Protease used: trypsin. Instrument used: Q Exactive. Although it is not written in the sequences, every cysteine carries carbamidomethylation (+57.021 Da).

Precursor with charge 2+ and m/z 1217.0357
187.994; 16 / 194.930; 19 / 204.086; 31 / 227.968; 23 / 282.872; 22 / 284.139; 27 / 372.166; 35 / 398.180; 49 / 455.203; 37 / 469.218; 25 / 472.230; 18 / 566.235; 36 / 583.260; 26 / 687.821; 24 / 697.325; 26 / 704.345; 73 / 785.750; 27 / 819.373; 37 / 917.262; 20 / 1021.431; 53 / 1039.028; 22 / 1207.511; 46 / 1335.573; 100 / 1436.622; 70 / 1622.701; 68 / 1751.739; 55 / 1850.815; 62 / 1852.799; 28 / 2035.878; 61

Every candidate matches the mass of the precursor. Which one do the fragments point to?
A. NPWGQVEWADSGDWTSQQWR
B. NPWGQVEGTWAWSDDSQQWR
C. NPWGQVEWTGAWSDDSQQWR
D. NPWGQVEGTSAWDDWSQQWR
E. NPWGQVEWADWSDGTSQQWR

Option C.

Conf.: 99%
Explained peaks: {"284.14": "internal-PW", "372.17": "internal-WGQ", "398.18": "b(3)+", "455.20": "b(4)+", "469.22": "internal-PWGQ", "472.23": "y(3)-NH3+", "566.24": "b(5)-NH3+", "583.26": "b(5)+", "697.33": "internal-PWGQVE", "704.35": "y(5)+", "819.37": "y(6)+", "1021.43": "y(8)+", "1207.51": "y(9)+", "1335.57": "y(11)+", "1436.62": "y(12)+", "1622.70": "y(13)+", "1751.74": "y(14)+", "1850.82": "y(15)+", "2035.88": "y(17)+"}